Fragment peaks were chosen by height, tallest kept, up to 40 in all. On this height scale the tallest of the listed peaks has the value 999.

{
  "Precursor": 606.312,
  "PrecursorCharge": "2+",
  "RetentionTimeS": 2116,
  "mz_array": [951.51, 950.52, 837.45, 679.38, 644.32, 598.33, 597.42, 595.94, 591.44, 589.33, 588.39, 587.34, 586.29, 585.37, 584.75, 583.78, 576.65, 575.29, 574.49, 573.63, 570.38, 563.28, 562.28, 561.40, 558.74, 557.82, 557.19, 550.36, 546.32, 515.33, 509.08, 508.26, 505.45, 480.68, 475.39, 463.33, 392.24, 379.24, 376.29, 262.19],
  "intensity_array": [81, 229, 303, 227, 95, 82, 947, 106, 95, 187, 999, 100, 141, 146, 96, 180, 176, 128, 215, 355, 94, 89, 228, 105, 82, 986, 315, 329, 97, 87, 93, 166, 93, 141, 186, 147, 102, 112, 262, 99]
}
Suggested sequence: TC[+57.0215]LGTESSK[+229.1629]
Reliability: near certain
Mods: carbamidomethylation on C2 and a TMT 6/10/11-plex tag on K9
Chemical formula: C46[13C]4H87N12[15N]O19S
Theoretical neutral mass: 1210.6066 Da
Cleavages seen: 6 of 8
Protein match: Consortin (CNST, Q6PJW8)
Residues: 316-324
Protein's organism: Homo sapiens
Residues the ladder does not order: T1-C2, G4-T5
Peak identities: 376.29 -> y1, 463.33 -> y2, 550.36 -> y3, 679.38 -> y4, 837.45 -> y6, 950.52 -> y7, 262.19 -> b2, 644.32 -> b6-H2O, 597.42 -> precursor-H2O^2, 951.51 -> y7 M+1

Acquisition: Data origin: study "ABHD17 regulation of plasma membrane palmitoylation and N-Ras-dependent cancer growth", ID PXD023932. Taxonomy: Homo sapiens. Experimental condition: strain: OCI-AML3; material: cells. The protein sample was treated with trypsin for digestion. The technique used to fragment the peptides was CID. Fragments were measured at unit resolution, so match them within 0.5 m/z.